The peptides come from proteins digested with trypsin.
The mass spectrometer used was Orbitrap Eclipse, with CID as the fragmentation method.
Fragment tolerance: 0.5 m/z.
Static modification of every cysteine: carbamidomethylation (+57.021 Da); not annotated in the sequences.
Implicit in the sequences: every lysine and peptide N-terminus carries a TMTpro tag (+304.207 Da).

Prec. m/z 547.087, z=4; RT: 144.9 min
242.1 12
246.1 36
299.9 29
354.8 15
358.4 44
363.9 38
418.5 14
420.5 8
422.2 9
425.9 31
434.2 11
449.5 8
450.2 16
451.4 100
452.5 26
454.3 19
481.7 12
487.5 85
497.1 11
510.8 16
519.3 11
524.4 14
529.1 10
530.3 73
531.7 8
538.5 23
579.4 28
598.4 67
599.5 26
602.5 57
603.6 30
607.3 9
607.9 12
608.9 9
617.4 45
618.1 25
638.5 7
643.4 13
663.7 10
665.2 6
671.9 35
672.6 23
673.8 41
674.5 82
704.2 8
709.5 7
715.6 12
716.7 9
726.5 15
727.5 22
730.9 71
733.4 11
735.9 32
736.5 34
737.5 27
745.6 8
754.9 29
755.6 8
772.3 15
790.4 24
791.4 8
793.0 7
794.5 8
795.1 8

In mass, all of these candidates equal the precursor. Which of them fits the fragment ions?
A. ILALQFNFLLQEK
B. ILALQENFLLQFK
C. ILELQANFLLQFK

B.

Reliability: confident
Fragment annotation: 451.4 [y1 +K] | 598.4 [y2 +F] | 726.5 [y3 +Q] | 363.9 [y3++] | 420.5 [y4++ +L] | 671.9 [y8++] | 735.9 [y9++ +Q] | 793.0 [y10++ +L] | 418.5 [b1 +I] | 602.5 [b3 +LA] | 715.6 [b4 +L] | 617.4 [b8++] | 673.8 [b9++ +L] | 730.9 [b10++ +L] | 794.5 [b11++ +Q] | 709.5 [y3-NH3] | 665.2 [b9-H2O++] | 452.5 [y1 isotope] | 599.5 [y2 isotope] | 603.6 [b3 isotope]